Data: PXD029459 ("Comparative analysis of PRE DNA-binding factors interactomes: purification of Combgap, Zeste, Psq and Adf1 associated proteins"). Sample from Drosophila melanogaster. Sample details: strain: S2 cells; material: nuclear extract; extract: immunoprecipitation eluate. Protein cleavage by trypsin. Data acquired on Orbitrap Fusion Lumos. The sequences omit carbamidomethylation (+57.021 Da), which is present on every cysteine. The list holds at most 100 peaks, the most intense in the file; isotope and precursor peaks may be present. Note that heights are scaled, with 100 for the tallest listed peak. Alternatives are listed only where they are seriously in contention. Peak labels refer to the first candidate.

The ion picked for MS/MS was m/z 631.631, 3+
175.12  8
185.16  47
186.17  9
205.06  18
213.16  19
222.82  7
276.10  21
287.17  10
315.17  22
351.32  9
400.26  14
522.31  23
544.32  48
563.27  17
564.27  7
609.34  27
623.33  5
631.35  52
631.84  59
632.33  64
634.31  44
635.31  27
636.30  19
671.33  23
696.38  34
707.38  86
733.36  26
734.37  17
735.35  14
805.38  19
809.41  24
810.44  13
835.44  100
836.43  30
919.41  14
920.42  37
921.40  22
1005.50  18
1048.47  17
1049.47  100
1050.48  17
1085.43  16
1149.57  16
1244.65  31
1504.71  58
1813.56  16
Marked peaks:
  175.12 y1 +R
  522.31 y4 +PIH
  609.34 y5 +S
  696.38 y6 +S
  671.33 y12^2
  1504.71 y13 +Y
  809.41 y14^2 +L
  205.06 b2 +M(+15.99)G
  276.10 b3 +A
Plausible peptides:
* M(+15.99)GALYSNTDDLSSPIHR	99%
Elemental formula: C79H125N23O29S
Share of listed intensity explained: 18%
Bonds covered: 8 of 16
From protein: Anillin (scra, Q9V4P1)
Taxon: Drosophila melanogaster
Order taken from the database: M1-G2, S6-L11, P14-H16